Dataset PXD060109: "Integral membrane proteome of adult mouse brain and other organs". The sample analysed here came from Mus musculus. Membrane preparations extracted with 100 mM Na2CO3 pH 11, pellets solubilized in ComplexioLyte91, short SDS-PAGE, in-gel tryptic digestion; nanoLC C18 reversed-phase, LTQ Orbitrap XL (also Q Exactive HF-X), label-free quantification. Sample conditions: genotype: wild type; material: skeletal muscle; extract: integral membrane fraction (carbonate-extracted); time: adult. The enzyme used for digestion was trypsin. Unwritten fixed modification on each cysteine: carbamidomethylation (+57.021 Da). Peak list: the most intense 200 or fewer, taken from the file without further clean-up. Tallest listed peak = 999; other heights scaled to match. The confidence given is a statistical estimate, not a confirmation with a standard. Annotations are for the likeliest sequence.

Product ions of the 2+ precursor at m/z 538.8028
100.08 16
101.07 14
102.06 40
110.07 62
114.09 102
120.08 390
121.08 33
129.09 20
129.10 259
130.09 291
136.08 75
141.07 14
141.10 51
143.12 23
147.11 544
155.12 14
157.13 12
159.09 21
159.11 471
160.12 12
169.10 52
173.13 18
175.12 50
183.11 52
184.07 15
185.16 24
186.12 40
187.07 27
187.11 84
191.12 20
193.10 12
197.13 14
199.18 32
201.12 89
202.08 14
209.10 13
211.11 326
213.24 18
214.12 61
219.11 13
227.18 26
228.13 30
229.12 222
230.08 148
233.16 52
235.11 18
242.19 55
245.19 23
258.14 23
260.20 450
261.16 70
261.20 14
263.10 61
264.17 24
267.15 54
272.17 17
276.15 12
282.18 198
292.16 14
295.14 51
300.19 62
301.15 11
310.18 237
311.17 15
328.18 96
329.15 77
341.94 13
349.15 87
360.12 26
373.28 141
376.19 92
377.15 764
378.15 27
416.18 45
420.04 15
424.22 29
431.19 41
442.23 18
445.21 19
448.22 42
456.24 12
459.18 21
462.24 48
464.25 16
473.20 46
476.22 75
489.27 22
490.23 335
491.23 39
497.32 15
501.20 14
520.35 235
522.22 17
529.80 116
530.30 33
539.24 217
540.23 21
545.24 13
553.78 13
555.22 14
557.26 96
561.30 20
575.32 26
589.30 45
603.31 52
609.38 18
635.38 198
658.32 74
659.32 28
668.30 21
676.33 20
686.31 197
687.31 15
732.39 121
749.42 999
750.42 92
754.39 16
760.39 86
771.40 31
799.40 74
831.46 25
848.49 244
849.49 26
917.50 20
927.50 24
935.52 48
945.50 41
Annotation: 147.11 (y1 +K) | 260.20 (y2 +I) | 373.28 (y3 +I) | 520.35 (y4 +F) | 635.38 (y5 +D) | 749.42 (y6 +N) | 848.49 (y7 +V) | 935.52 (y8 +S) | 229.12 (b2 +(fo)-IS) | 328.18 (b3 +V) | 442.23 (b4 +N) | 557.26 (b5 +D) | 129.10 (y1-H2O) | 130.09 (y1-NH3) | 242.19 (y2-H2O) | 732.39 (y6-NH3) | 831.46 (y7-NH3) | 917.50 (y8-H2O) | 211.11 (b2-H2O) | 310.18 (b3-H2O) | 424.22 (b4-H2O) | 686.31 (b6-H2O) | 799.40 (b7-H2O) | 114.09 (a1) | 201.12 (a2) | 300.19 (a3) | 529.80 (precursor-H2O^2+) | 159.11 (internal SV-CO) | 169.10 (internal SV-H2O) | 186.12 (internal VN-CO) | 187.11 (internal SV) | 199.18 (internal II-CO) | 202.08 (internal ND-CO) | 214.12 (internal VN) | 227.18 (internal II) | 230.08 (internal ND) | 233.16 (internal FI-CO) | 235.11 (internal DF-CO) | 261.16 (internal FI) | 263.10 (internal DF) | 301.15 (internal SVN) | 329.15 (internal VND) | 376.19 (internal DFI) | 377.15 (internal NDF) | 416.18 (internal SVND) | 476.22 (internal VNDF) | 490.23 (internal NDFI) | 120.08 (immonium F) | 121.08 (immonium F 13C) | 160.12 (internal SV-CO 13C) | 261.20 (y2 13C) | 378.15 (internal NDF 13C) | 491.23 (internal NDFI 13C) | 530.30 (precursor-H2O^2+ 13C) | 687.31 (b6-H2O 13C) | 750.42 (y6 13C) | 849.49 (y7 13C)
Candidate peptides:
1. (fo)-ISVNDFIIK (confidence 0.85)
2. something unlisted (confidence 0.15)
Mods: formylation on the N-terminus; Calculated monoisotopic mass: 1075.5914 Da; Intensity explained: 78%; Cleavages seen: 8 of 8; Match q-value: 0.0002; Species: Mus musculus; Observed mass: 1075.591 Da; Residues the ladder does not order: none